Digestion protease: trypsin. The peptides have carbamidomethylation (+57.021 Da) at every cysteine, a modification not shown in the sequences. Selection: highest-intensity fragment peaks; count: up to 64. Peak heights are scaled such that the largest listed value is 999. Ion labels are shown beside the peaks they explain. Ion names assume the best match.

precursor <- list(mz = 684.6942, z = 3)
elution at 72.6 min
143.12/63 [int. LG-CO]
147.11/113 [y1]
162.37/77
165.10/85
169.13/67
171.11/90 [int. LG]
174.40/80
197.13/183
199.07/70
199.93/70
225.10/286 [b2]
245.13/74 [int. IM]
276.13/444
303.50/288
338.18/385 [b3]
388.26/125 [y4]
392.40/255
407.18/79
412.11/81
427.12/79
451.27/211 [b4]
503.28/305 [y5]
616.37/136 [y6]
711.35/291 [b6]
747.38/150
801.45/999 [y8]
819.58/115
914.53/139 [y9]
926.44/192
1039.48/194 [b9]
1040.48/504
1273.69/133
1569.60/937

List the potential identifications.
SHLIMEVDNVLGQLDGALK - 0.90

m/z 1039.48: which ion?
Peak at m/z 1039.48, assigned b9: the first 9 residues (SHLIMEVDN), charge 1+.

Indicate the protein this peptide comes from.
Paramyosin (P06198), residues 138 to 156; the same sequence is also encoded elsewhere (other genes: 1).